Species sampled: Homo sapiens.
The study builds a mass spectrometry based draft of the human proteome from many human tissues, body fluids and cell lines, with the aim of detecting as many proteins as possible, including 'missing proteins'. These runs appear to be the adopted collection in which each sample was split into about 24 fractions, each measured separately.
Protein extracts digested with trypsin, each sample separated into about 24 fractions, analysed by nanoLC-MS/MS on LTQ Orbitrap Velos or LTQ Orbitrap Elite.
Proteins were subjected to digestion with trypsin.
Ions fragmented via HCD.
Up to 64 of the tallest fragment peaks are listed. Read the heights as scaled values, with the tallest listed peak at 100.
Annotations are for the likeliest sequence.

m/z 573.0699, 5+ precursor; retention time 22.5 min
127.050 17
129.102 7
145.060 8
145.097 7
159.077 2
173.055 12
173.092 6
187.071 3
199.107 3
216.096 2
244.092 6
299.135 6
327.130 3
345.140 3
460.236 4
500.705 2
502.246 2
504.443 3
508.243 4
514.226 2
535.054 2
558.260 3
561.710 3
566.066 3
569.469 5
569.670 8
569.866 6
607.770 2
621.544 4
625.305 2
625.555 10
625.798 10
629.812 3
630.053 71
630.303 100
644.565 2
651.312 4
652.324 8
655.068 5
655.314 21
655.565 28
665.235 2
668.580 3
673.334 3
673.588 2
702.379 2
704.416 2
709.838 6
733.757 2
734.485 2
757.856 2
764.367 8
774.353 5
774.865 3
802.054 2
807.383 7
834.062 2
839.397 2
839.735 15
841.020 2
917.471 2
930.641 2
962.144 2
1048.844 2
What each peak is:
129.10 y1-H2O+
145.06 a2+
173.06 b2+
173.09 y3-H2O++
216.10 a3+
244.09 b3+
327.13 b4-H2O+
345.14 b4+
460.24 y4+
502.25 y9++
569.47 precursor-H2O^5
569.67 precursor-NH3^5
569.87 precursor-NH3^5 isotope
652.32 y12++
709.84 y13++
764.37 y21+++
774.35 y14++
807.38 y22+++
839.74 y23+++
Leading candidate: GDATPEGEKATEKEN(+0.98)GDKSEAQKPSEK
Est. probability: 90%
Backbone bonds with an ion: 10 of 26; Protein match: Hypoxia up-regulated protein 1 (HYOU1, Q9Y4L1); Organism: Homo sapiens; Measured neutral mass: 2860.313 Da; Order taken from the database: G1-D2, G7-K13, G16-K18, S19-K23, P24-K27